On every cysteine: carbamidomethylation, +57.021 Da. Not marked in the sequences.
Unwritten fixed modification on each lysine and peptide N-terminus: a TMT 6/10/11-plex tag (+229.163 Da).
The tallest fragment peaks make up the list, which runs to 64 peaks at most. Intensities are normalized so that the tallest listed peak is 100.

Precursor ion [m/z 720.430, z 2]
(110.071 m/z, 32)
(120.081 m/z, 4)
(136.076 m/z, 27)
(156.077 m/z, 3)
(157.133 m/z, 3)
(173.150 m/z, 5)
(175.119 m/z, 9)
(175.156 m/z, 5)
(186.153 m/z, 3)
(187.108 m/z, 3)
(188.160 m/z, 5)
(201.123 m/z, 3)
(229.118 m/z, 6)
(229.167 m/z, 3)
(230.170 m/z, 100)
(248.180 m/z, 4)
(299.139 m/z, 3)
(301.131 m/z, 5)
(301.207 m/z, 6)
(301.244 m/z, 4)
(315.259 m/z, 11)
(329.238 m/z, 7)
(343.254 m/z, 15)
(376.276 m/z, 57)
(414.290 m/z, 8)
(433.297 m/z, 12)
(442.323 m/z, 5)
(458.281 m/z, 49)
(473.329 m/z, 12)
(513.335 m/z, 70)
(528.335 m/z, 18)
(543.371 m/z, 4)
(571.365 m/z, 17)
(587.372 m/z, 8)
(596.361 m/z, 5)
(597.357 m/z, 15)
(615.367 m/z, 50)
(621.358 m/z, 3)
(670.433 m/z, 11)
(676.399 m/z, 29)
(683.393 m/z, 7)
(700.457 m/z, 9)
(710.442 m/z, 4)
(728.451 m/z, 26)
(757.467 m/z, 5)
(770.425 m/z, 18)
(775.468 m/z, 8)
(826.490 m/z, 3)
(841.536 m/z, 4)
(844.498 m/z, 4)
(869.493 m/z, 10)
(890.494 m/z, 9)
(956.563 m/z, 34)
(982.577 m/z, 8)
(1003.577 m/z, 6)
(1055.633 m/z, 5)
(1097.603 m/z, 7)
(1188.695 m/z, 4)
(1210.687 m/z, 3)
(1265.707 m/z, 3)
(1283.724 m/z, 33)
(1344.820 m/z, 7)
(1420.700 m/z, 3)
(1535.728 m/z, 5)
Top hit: LDIVSSYGK [confident, 99%]
Modifications: only the fixed ones
Chemical formula: C60[13C]8H112N12[15N]2O19
Share of listed intensity explained: 43%
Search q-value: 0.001
Source protein: Beta-hexosaminidase subunit alpha (HEXA, P06865)
Location: 360-368
Protein's organism: Homo sapiens
Measured neutral mass: 1438.845 Da
Cleavage: one end was not made by the enzyme
Order not shown by the fragments: none
Fragment assignments:
(110.071 m/z, 32) "unknown"
(120.081 m/z, 4) "unknown"
(136.076 m/z, 27) "imm(Y)"
(156.077 m/z, 3) "unknown"
(157.133 m/z, 3) "unknown"
(173.150 m/z, 5) "unknown"
(175.119 m/z, 9) "unknown"
(175.156 m/z, 5) "unknown"
(186.153 m/z, 3) "unknown"
(187.108 m/z, 3) "unknown"
(188.160 m/z, 5) "unknown"
(201.123 m/z, 3) "unknown"
(229.118 m/z, 6) "unknown"
(229.167 m/z, 3) "unknown"
(230.170 m/z, 100) "cleaved tag"
(248.180 m/z, 4) "unknown"
(299.139 m/z, 3) "unknown"
(301.131 m/z, 5) "unknown"
(301.207 m/z, 6) "unknown"
(301.244 m/z, 4) "unknown"
(315.259 m/z, 11) "a1"
(329.238 m/z, 7) "unknown"
(343.254 m/z, 15) "b1"
(376.276 m/z, 57) "y1"
(414.290 m/z, 8) "unknown"
(433.297 m/z, 12) "y2"
(442.323 m/z, 5) "unknown"
(458.281 m/z, 49) "b2"
(473.329 m/z, 12) "unknown"
(513.335 m/z, 70) "unknown"
(528.335 m/z, 18) "unknown"
(543.371 m/z, 4) "a3"
(571.365 m/z, 17) "b3"
(587.372 m/z, 8) "unknown"
(596.361 m/z, 5) "y3"
(597.357 m/z, 15) "unknown"
(615.367 m/z, 50) "unknown"
(621.358 m/z, 3) "unknown"
(670.433 m/z, 11) "b4"
(676.399 m/z, 29) "unknown"
(683.393 m/z, 7) "y4"
(700.457 m/z, 9) "unknown"
(710.442 m/z, 4) "unknown"
(728.451 m/z, 26) "unknown"
(757.467 m/z, 5) "b5"
(770.425 m/z, 18) "y5"
(775.468 m/z, 8) "unknown"
(826.490 m/z, 3) "b6-H2O"
(841.536 m/z, 4) "unknown"
(844.498 m/z, 4) "b6"
(869.493 m/z, 10) "y6"
(890.494 m/z, 9) "unknown"
(956.563 m/z, 34) "unknown"
(982.577 m/z, 8) "y7"
(1003.577 m/z, 6) "unknown"
(1055.633 m/z, 5) "unknown"
(1097.603 m/z, 7) "y8"
(1188.695 m/z, 4) "unknown"
(1210.687 m/z, 3) "unknown"
(1265.707 m/z, 3) "unknown"
(1283.724 m/z, 33) "unknown"
(1344.820 m/z, 7) "unknown"
(1420.700 m/z, 3) "unknown"
(1535.728 m/z, 5) "unknown"

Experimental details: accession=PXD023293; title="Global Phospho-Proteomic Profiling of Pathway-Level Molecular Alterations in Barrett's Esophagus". The analysed material came from Homo sapiens. Recorded for this sample: material: esophageal biopsy; multiplexed: Barrett's esophagus, paired adjacent normal and non-Barrett's control biopsies. Enzymatic digestion was performed using trypsin. What were the spectra measured on? Q Exactive HF-X. Fragments with a clear isotope pattern were recalculated as singly charged ions.